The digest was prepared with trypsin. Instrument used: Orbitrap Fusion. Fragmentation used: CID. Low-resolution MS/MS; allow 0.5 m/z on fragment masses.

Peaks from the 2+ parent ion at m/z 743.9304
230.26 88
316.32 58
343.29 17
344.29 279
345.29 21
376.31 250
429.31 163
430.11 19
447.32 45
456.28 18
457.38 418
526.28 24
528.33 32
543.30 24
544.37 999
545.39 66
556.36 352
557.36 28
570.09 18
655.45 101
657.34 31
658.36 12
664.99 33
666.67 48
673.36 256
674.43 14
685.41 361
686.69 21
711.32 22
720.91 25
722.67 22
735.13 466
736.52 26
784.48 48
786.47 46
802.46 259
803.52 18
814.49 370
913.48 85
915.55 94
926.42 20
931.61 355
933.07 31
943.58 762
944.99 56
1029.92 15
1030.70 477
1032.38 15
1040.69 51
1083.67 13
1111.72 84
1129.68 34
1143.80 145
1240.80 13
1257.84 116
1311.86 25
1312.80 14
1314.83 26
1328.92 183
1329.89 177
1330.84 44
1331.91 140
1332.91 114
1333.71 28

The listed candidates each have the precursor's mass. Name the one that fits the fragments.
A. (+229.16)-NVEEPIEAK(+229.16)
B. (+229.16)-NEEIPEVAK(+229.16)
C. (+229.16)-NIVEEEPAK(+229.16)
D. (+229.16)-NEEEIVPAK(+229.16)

C fits best. The b and y ion matches total 9 for A, 6 for B, 16 for C and 8 for D.

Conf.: near certain
Labelled peaks:
  316.32 a1
  344.29 b1
  376.31 y1
  429.31 a2 or y2-H2O
  447.32 y2
  457.38 b2
  526.28 y3-H2O
  528.33 a3
  544.37 y3
  545.39 y3 13C
  556.36 b3
  557.36 b3 13C
  655.45 y4-H2O
  673.36 y4
  674.43 y4 13C
  685.41 b4
  735.13 parent-H2O^2
  784.48 y5-H2O
  786.47 a5
  802.46 y5
  803.52 y5 13C
  814.49 b5
  913.48 y6-H2O
  915.55 a6
  931.61 y6
  943.58 b6
  1030.70 y7
  1040.69 b7
  1111.72 b8
  1143.80 y8